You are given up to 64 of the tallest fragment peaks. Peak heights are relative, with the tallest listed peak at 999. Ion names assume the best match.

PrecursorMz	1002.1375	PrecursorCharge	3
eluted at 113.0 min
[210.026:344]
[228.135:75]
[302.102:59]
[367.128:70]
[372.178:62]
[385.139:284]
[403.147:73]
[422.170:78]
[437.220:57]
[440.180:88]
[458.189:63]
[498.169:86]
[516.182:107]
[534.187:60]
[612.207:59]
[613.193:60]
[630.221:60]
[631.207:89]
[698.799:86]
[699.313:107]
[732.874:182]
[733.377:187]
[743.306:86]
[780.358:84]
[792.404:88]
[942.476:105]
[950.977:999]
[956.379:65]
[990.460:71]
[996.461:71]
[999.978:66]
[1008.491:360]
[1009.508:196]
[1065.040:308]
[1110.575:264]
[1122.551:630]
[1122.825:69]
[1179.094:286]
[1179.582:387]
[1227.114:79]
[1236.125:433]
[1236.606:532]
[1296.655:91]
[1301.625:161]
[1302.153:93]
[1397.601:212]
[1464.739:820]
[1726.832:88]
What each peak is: {"y9": 1009.508, "y10": 1110.575, "y11": 1296.655, "y13": 1464.739, "y13^2": 732.874, "y17^2": 950.977, "y18^2": 1008.491, "y19^2": 1065.040, "y20^2": 1122.551, "y21^2": 1179.094, "y22^2": 1236.125, "y23^2": 1301.625, "b3": 302.102, "b4": 403.147, "b5": 534.187, "y14-H2O^2": 792.404, "y17-NH3^2": 942.476, "y18-NH3^2": 999.978, "y22-H2O^2": 1227.114, "b4-H2O": 385.139, "b5-H2O": 516.182, "b6-H2O": 630.221, "b6-NH3": 631.207, "b7-H2O": 743.306, "precursor-NH3^3": 996.461, "NL internal": 228.135, "y13^2 isotope": 733.377}
Proposed peptide: EGDTMNLDIDPTTHPAWTGGQHNLLDR
How sure: 90%
Modifications: none
Formula: C127H194N38O45S
Monoisotopic mass: 3003.3781 Da
Precursor error: +4.2 ppm
Explained intensity: 69%
Bond coverage: 12 of 26
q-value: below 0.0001
Measured neutral mass: 3003.391 Da

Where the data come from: Peptides were generated by digestion with trypsin. What were the spectra measured on? Q Exactive.